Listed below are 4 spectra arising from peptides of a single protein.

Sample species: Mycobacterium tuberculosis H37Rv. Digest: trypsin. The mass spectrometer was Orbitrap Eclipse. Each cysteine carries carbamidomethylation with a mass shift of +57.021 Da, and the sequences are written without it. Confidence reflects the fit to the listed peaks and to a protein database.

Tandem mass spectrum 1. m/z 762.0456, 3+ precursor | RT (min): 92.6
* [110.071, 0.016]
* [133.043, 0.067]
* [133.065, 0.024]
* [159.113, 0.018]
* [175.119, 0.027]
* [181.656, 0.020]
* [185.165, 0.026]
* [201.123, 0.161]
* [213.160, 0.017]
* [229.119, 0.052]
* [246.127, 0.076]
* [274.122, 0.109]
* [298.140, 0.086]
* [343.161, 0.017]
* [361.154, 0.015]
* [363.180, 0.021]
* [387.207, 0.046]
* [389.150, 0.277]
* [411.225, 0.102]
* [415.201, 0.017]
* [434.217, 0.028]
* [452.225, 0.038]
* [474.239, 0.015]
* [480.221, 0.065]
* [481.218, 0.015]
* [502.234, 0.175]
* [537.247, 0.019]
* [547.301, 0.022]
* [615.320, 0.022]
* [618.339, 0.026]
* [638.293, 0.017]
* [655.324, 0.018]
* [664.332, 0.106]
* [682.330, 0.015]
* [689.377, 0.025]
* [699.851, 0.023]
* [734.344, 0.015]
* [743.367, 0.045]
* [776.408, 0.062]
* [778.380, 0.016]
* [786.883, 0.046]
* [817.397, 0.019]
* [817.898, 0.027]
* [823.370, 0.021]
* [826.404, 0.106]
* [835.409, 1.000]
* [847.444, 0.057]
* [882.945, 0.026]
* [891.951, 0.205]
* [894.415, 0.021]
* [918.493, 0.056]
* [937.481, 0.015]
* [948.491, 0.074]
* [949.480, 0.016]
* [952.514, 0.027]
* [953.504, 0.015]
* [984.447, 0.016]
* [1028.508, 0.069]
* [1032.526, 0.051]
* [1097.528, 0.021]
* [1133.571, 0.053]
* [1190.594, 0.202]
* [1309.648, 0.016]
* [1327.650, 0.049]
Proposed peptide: DICLIPSSAHGTNAASAALAGMR (confident)
Ions assigned: {"y18++": 835.409, "b3+": 389.150, "y19++": 891.951, "y13+": 1190.594, "b4+": 502.234, "a2+": 201.123, "internal IC": 274.122, "y14++": 664.332, "y18-H2O++": 826.404, "internal IC-CO": 246.127, "y20++": 948.491, "y21++": 1028.508, "C(cam) immonium": 133.043, "internal PSSAH": 480.221, "y8+": 776.408, "y9+": 847.444, "y10+": 918.493, "y12+": 1133.571, "b2+": 229.119, "y11+": 1032.526, "y14+": 1327.650, "internal ICL": 387.207, "y17++": 786.883, "y16++": 743.367, "y4+": 434.217, "y1+": 175.119, "y19-H2O++": 882.945, "y6+": 618.339, "y7+": 689.377, "y15++": 699.851, "y5+": 547.301, "b5+": 615.320, "y3+": 363.180, "y14-H2O++": 655.324, "internal PSSA": 343.161, "H immonium": 110.071, "y14-H2O+": 1309.648, "a3+": 361.154, "a4+": 474.239}

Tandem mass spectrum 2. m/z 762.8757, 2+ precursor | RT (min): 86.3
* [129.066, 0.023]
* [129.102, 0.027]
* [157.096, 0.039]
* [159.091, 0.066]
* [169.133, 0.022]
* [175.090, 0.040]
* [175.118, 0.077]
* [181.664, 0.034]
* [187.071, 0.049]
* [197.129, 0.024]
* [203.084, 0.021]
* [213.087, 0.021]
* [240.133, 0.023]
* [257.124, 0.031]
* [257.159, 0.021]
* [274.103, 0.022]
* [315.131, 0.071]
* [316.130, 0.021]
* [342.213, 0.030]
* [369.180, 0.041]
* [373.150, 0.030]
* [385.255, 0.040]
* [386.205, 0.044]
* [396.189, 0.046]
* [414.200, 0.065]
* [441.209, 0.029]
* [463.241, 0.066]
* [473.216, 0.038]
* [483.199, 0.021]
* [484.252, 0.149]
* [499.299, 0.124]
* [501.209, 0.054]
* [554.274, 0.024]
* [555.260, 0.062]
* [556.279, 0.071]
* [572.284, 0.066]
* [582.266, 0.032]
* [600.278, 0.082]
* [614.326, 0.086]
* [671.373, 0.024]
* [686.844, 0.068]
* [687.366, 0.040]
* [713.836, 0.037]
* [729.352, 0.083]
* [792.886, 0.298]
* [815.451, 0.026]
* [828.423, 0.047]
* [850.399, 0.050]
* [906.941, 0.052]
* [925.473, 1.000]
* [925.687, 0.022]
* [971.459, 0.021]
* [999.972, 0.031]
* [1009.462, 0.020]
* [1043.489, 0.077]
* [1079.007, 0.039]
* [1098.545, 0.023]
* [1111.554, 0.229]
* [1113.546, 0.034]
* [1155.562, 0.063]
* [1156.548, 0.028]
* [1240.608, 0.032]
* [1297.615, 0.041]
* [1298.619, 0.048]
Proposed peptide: VGAGEWPVDDNPLR (confident)
Ions assigned: {"y8+": 925.473, "y9+": 1111.554, "y4+": 499.299, "y5+": 614.326, "y6+": 729.352, "b6+": 600.278, "y1+": 175.118, "y9++": 556.279, "internal GAGE": 315.131, "y8++": 463.241, "a6+": 572.284, "W immonium": 159.091, "b5+": 414.200, "internal GE": 187.071, "y11+ isotope": 1298.619, "y7+": 828.423, "b5-H2O+": 396.189, "a5+": 386.205, "y11+": 1297.615, "y3+": 385.255, "b2+": 157.096, "b6-H2O+": 582.266, "internal GEW": 373.150, "a2+": 129.102, "internal PV": 197.129, "internal GA": 129.066, "internal PV-CO": 169.133, "internal EW": 316.130}

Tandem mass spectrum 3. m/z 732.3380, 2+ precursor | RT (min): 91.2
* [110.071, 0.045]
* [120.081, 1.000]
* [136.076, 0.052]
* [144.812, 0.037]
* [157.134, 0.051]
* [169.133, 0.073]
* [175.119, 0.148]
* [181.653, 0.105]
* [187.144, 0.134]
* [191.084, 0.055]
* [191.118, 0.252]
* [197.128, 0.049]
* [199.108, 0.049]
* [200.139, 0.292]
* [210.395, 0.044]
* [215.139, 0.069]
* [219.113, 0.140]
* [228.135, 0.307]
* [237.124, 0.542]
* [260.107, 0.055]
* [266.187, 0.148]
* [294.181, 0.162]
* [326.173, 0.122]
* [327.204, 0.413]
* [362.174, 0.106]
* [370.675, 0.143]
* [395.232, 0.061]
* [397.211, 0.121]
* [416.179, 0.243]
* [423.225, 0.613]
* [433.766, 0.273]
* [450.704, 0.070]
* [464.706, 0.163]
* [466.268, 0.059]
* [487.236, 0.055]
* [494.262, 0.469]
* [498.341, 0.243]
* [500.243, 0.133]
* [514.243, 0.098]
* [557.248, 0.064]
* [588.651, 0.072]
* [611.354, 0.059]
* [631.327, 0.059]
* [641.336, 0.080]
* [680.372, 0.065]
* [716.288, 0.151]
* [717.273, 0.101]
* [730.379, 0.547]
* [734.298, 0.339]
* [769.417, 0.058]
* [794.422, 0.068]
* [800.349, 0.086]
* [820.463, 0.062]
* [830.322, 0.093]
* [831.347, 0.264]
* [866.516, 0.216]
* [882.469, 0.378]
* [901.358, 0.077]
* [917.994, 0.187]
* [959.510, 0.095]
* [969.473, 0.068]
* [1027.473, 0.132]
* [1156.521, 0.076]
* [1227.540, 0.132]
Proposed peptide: NLVCSCPPVEAFA (confident)
Ions assigned: {"F immonium": 120.081, "internal PPVE": 423.225, "y7+": 730.379, "y2+": 237.124, "internal PPVEA": 494.262, "b3+": 327.204, "b6+": 734.298, "b2+": 228.135, "a2+": 200.139, "b7+": 831.347, "internal PPV": 294.181, "b6-H2O+": 716.288, "y2-H2O+": 219.113, "b9+": 1027.473, "internal PVE": 326.173, "internal PVEA": 397.211, "b6-NH3+": 717.273, "internal PPVEAF": 641.336, "b10+": 1156.521, "internal PV-CO": 169.133, "b4+": 487.236, "internal VC": 260.107, "internal PV": 197.128}

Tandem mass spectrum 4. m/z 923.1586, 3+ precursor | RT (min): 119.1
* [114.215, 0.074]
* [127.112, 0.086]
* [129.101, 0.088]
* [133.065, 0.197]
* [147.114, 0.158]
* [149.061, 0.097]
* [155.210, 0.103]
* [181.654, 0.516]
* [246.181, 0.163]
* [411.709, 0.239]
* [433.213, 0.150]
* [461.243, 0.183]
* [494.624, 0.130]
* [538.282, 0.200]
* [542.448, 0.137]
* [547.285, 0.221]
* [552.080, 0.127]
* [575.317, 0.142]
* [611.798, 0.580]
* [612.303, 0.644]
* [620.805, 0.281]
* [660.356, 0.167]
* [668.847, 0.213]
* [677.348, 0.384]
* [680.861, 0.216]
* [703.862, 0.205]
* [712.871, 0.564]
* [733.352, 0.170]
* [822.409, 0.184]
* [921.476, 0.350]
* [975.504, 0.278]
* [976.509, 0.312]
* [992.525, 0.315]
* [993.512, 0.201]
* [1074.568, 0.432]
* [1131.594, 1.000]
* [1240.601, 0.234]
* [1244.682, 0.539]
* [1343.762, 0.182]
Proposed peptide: HIGLDSQAVATM(ox)LAVIGVDSLDDLAVK (confident)
Ions assigned: {"y11+": 1131.594, "b12-H2O++ isotope": 612.303, "b12-H2O++": 611.798, "b14++": 712.871, "y12+": 1244.682, "y10+": 1074.568, "b13++": 677.348, "b9+": 921.476, "b10+": 992.525, "y9+ isotope": 976.509, "b12++": 620.805, "y9+": 975.504, "b8++": 411.709, "b12+": 1240.601, "b11++": 547.285, "b14-H2O++": 703.862, "b11-H2O++": 538.282, "b8+": 822.409, "b9++": 461.243, "y13+": 1343.762, "b7-H2O+": 733.352, "y6+": 660.356, "y2+": 246.181, "y1+": 147.114, "internal ATM(ox)L": 433.213, "y1-H2O+": 129.101}

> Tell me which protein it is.
Probable glycine dehydrogenase (decarboxylating) (gcvP, P9WN53).

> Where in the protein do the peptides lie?
HIGLDSQAVATMLAVIGVDSLDDLAVK (11-37), DICLIPSSAHGTNAASAALAGMR (580-602), VGAGEWPVDDNPLR (866-879), NLVCSCPPVEAFA (929-941).

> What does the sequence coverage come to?
Of 941 residues, they cover 77 (8%).